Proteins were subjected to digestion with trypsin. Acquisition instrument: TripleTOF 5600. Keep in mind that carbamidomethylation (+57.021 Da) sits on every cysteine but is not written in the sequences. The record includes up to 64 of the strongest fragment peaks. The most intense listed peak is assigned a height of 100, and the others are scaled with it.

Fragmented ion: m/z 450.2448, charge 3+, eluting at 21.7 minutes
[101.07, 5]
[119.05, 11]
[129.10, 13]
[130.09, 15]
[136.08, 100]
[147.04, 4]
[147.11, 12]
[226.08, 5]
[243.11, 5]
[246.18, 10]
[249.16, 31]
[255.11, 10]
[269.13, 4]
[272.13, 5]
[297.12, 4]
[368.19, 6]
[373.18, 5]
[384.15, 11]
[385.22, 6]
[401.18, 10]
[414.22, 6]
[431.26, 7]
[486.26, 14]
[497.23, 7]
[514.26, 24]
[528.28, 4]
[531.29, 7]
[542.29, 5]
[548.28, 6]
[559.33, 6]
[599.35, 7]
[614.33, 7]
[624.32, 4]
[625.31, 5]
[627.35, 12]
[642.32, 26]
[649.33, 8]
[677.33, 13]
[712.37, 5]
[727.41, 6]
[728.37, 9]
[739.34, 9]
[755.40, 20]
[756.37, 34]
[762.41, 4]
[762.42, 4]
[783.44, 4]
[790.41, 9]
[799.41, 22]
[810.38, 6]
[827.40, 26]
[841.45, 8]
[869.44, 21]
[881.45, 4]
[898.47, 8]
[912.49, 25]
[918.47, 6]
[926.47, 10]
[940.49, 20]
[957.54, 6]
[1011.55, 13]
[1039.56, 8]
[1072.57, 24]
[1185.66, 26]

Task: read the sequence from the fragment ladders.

Precursor m/z = 450.2448, charge = 3+, neutral mass = 1347.713 Da.

y ions in order from the C-terminus, measured from water plus a proton (19.018):
y1 147.11: +128.09 = K
y2 246.18: +99.07 = V
y4 431.26: +185.08 = a gap consistent with A + N, or G + Q
y5 559.33: +128.07 = Q
y? 957.54: +398.21 = an unresolved gap
y? 1072.57: +115.03 = D
y? 1185.66: +113.09 = L/I
Final y -> MH+: 163.06 = Y

b ladder, read from the N-terminal end, beginning with a proton (1.007):
b? 548.28: +547.27 = an unresolved gap
b? 677.33: +129.05 = E
b? 790.41: +113.08 = L/I
b? 918.47: +128.06 = Q

Across the two ladders, b 548.28 to the complement of y 957.54: 156.09 = R

So far the sequence reads YLDRELQ[185.08]VK, with masses in place of the unread parts. Leu and Ile weigh the same, so both are written L.

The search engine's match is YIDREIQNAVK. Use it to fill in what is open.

185.08: NA, 185.080 by calculation
The peptide's calculated mass is 1347.715 Da.

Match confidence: 99%
Peak assignments: 147.11 is y1 | 246.18 is y2 | 431.26 is y4 | 559.33 is y5 | 957.54 is y8 | 1072.57 is y9 | 1185.66 is y10 | 548.28 is b4 | 677.33 is b5 | 790.41 is b6 | 918.47 is b7 | 129.10 is y1-H2O | 130.09 is y1-NH3 | 542.29 is y5-NH3 | 783.44 is y7-H2O | 528.28 is y9-NH3^2 | 249.16 is a2 | 649.33 is a5 | 762.42 is a6 | 385.22 is int. IDR | 401.18 is int. DRE | 514.26 is int. IDRE | 101.07 is Imm-Q | 136.08 is Imm-Y